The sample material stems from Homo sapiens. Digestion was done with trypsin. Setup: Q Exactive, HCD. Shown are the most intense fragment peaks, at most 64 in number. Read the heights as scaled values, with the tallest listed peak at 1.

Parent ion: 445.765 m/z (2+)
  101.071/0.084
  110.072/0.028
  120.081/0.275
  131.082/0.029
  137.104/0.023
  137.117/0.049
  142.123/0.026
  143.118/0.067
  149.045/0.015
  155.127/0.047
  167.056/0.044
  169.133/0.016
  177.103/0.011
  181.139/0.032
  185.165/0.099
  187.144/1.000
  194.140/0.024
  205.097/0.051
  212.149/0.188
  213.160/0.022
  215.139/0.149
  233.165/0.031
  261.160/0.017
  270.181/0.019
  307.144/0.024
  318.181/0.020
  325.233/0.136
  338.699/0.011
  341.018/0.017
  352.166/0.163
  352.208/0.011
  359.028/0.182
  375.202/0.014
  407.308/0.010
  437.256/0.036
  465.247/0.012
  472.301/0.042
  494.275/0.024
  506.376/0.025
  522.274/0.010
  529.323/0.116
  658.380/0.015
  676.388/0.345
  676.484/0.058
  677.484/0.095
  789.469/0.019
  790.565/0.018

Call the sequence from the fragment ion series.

With m/z 445.765 and charge 2+, the precursor has a neutral mass of 889.515 Da.

Stepping through the y ions from the C-terminus, beginning from water plus a proton (19.018):
y1 155.127: +136.109 = K(+8.01)
y2 212.149: +57.022 = G
y3 325.233: +113.084 = L/I
y4 472.301: +147.068 = F
y5 529.323: +57.022 = G
y6 676.388: +147.065 = F
y7 789.469: +113.081 = L/I
Taking the last y ion from MH+ leaves 101.05 = T

TLFGFLGK[+8.0142], calculated mass 889.515 Da, is the peptide that was matched. The mass differences alone cannot distinguish L from I.

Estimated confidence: 0.99
Marked peaks:
a2 187.144
y6 676.388
immonium F 120.081
y2 212.149
internal FGF 352.166
b2 215.139
y3 325.233
y5 529.323
internal FG 205.097
y1-H2O 137.117
y1 155.127
y4 472.301
p-NH3²⁺ 437.256
internal LF-CO 233.165
y2-H2O 194.140
internal LFG 318.181
y7 789.469
internal LF 261.160
internal GFLG 375.202
internal LFGF 465.247
y6²⁺ 338.699
internal FG-CO 177.103